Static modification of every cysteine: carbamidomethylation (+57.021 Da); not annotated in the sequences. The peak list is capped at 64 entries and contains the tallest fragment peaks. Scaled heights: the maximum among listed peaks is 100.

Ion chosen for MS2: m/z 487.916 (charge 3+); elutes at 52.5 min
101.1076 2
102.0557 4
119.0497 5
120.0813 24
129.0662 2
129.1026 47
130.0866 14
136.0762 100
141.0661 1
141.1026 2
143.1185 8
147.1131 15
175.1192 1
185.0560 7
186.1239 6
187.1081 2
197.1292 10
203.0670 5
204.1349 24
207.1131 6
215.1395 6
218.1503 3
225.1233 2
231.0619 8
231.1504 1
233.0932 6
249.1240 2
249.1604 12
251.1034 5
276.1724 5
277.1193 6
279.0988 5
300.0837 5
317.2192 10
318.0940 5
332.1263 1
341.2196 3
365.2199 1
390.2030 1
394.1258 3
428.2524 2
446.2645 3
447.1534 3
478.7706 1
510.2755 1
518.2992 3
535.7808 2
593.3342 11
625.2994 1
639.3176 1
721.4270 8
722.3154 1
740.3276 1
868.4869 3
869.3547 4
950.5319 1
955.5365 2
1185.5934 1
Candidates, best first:
  LYDDSFKFEIGK [near certain]
Modified residues: none; Molecular formula: C69H100N14O21; Calculated monoisotopic mass: 1460.7187 Da; Matched intensity: 83%; Bonds covered: 10 of 11; Neutral mass: 1460.726 Da; Order not shown by the fragments: L1-Y2
Interpreted peaks: 136.0762 (imm. Y) | 129.1026 (y1-H2O) | 204.1349 (y2) | 120.0813 (imm. F) | 147.1131 (y1) | 130.0866 (y1-NH3) | 249.1604 (a2) | 593.3342 (y5) | 317.2192 (y3) | 231.0619 (internal-DD) | 721.4270 (y6) | 185.0560 (internal-DS-H2O) | 277.1193 (internal-FE) | 186.1239 (y2-H2O) | 300.0837 (internal-DDS-H2O) | 251.1034 (internal-YD-CO) | 203.0670 (internal-DS) | 279.0988 (internal-YD) | 276.1724 (internal-FK) | 318.0940 (internal-DDS) | 102.0557 (imm. E) | 518.2992 (internal-KFEI) | 446.2645 (y4) | 394.1258 (internal-YDD) | 868.4869 (y7) | 428.2524 (y4-H2O) | 535.7808 (y9 2+) | 187.1081 (y2-NH3) | 101.1076 (imm. K) | 249.1240 (internal-FE-CO) | 955.5365 (y8) | 510.2755 (internal-SFKF) | 1185.5934 (y10) | 390.2030 (internal-FEI)

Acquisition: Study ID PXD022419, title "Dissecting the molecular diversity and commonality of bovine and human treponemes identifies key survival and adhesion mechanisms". The sample: material: cell pellet. The proteins had been digested by trypsin. The data come from Q Exactive.